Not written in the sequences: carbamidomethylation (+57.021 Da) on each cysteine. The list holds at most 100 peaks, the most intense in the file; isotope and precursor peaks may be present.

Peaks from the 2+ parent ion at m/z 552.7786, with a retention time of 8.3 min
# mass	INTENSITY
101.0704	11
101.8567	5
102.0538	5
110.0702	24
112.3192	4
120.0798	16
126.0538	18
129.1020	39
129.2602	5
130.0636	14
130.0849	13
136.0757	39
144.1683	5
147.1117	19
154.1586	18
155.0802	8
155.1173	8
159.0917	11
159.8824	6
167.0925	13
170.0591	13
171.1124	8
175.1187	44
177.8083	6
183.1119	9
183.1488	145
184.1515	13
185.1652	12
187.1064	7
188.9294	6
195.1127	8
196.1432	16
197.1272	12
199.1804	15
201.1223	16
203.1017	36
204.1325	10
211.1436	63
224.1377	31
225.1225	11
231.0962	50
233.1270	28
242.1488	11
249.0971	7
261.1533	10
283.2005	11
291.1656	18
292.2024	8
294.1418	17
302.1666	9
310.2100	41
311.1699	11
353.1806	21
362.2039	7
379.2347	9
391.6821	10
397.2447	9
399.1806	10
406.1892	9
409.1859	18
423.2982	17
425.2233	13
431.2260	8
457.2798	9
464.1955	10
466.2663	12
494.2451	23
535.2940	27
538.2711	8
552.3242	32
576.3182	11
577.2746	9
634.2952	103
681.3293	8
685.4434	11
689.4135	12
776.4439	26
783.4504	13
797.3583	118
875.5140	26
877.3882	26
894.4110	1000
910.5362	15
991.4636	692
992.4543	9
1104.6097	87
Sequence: LPPYGLCER
Probability: 99%
Modified residues: only the fixed ones | Elemental formula: C49H77N13O14S | Calculated monoisotopic mass: 1103.5434 Da | Error: -0.6 ppm | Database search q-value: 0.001 | Residues whose order the peaks leave open: C7-E8
Peaks accounted for:
  894.4110 y7
  991.4636 y8
  183.1488 a2
  797.3583 y6
  634.2952 y5
  211.1436 b2
  175.1187 y1
  136.0757 immonium Y
  877.3882 y7-17
  184.1515 a2 isotope
  399.1806 y6(2+)
  464.1955 y3
  577.2746 y4
  431.2260 int(PYGL)
  171.1124 int(GL)
  195.1127 int(PP)
  102.0538 immonium E

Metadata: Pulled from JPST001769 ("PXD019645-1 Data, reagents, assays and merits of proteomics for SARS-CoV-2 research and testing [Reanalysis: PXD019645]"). Proteins were proteolysed with trypsin. Spectra from Orbitrap Fusion Lumos.